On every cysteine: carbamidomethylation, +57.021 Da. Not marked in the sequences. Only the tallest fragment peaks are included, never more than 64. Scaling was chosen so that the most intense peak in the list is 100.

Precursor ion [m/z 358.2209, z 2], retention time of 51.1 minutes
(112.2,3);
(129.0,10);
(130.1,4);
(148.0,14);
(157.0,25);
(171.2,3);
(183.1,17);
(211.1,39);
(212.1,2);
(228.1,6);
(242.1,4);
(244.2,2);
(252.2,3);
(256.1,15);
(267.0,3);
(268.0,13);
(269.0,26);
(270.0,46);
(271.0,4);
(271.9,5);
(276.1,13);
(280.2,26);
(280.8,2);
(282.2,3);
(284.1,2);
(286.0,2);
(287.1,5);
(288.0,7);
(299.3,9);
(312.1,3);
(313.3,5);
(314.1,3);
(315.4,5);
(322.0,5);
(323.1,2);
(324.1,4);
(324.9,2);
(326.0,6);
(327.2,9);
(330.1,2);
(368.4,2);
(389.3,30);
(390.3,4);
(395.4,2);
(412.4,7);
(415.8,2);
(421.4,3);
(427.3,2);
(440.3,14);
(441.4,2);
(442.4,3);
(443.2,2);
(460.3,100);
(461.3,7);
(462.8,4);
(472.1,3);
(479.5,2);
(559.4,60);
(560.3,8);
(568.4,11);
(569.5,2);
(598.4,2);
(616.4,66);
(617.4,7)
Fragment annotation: 129.0 (a2+); 148.0 (y1+); 157.0 (b2+); 228.1 (a3+); 256.1 (b3+); 276.1 (y2+); 280.2 (y5++); 327.2 (b4+); 389.3 (y3+); 390.3 (y3+ M+1); 440.3 (b5+); 441.4 (b5+ M+1); 460.3 (y4+); 461.3 (y4+ M+1); 559.4 (y5+); 560.3 (y5+ M+1); 568.4 (b6+); 569.5 (b6+ M+1); 616.4 (y6+); 617.4 (y6+ M+1)
Ranking:
1. VGVALKE: 99%
Chemical formula: C32H58N8O10 | Calculated mass: 714.4276 Da | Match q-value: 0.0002 | Protein match: NAD/NADP-dependent indole-3-acetaldehyde reductase (SPAC19G12.09, O13848) | Location: 60-66 | Taxon: Schizosaccharomyces pombe | Observed mass: 714.427 Da | Order not fixed by the main ion series: none

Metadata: organism=Schizosaccharomyces pombe OY26. Experimental condition: strain: oy26; material: whole cell lysate; extract: in-gel digest with GluC. Protease: Glu-C. Data were collected with CID fragmentation on LTQ Orbitrap Elite. Fragment tolerance: 0.5 m/z.